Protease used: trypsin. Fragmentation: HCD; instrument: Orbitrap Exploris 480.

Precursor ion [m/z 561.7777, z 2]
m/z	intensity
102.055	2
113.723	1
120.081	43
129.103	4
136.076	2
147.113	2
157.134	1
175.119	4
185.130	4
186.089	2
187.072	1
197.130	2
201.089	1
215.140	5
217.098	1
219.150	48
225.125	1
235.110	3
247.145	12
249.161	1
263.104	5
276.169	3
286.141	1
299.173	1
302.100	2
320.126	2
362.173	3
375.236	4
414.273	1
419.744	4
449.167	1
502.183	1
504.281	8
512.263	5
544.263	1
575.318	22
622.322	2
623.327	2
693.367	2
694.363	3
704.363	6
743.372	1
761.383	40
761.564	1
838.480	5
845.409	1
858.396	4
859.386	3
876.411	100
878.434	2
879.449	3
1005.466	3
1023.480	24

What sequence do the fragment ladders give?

The 2+ precursor at m/z 561.7777 corresponds to a neutral mass of 1121.541 Da.

y ladder (C-terminus first), start = water + proton (19.018):
y1 175.119: +156.101 = R
y2 276.169: +101.050 = T
y3 375.236: +99.067 = V
y4 504.281: +129.045 = E
y5 575.318: +71.037 = A
y6 704.363: +129.045 = E
y7 761.383: +57.020 = G
y8 876.411: +115.028 = D
y9 1023.480: +147.069 = F
Interval from the last y ion to the full peptide (MH+): 99.07 = V

b-ion ladder, read starting at the N-terminus, from a single proton (1.007):
b2 247.145: +246.138 = maybe F + V; order not shown
b3 362.173: +115.028 = D

The peptide VFDGEAEVTR is the match, with a theoretical mass of 1121.535 Da.

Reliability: 99%
Ions assigned: 876.411 is y8 | 219.150 is a2 | 120.081 is Imm-F | 761.383 is y7 | 1023.480 is y9 | 575.318 is y5 | 247.145 is b2 | 504.281 is y4 | 704.363 is y6 | 263.104 is FD internal | 375.236 is y3 | 175.119 is y1 | 858.396 is y8-18 | 362.173 is b3 | 859.386 is y8-17 | 235.110 is FD-28 internal | 1005.466 is y9-18 | 276.169 is y2 | 302.100 is DGE internal | 102.055 is Imm-E | 320.126 is FDG internal | 187.072 is GE internal | 449.167 is FDGE internal | 743.372 is y7-18 | 201.089 is EA internal